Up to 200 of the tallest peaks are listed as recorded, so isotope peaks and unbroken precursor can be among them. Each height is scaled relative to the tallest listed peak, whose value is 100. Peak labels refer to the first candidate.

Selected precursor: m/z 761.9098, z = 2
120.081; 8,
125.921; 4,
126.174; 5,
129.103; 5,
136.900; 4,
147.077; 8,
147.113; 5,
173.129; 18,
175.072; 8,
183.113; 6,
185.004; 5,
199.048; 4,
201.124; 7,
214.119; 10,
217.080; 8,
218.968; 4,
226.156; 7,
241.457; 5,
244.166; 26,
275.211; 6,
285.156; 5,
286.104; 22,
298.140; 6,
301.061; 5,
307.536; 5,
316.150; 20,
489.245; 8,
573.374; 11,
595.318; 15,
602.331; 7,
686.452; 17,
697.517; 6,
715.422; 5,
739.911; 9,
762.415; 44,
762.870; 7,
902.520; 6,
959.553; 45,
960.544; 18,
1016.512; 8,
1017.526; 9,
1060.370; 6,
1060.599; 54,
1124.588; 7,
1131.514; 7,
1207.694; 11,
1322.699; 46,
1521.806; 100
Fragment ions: y1 (147.113) | y2 (275.211) | y5 (573.374) | y6 (686.452) | y8 (902.520) | y9 (959.553) | y10 (1060.599) | y12 (1322.699) | b2 (201.124) | b3 (316.150) | y1-18 (129.103) | b2-18 (183.113) | b3-18 (298.140) | a2 (173.129) | int TD (217.080) | Imm-F (120.081)
Shortlist: {"VTDFTGTDIGQLKK": "firm, 99%"}
Formula: C67H111N17O23
Calculated mass: 1521.8039 Da
Precursor error: +0.8 ppm
Backbone bonds with an ion: 9 of 13
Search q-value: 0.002
Protein match: Heme oxygenase (LOC113499275, A0A7E5W4D9)
Position in protein: 158-171

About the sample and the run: Species in the dataset: Spodoptera frugiperda and Trichoplusia ni. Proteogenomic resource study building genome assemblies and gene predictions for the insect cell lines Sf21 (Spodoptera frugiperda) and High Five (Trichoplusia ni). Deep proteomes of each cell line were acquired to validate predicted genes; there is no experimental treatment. Sample conditions: strain: High Five; material: cells; extract: tryptic peptides, high pH reversed-phase prefractionated; method: MaxQuant Andromeda peak list, HCD FTMS. The enzyme used for digestion was trypsin. Fragment m/z values are singly charged equivalents where a charge could be assigned, and as recorded otherwise.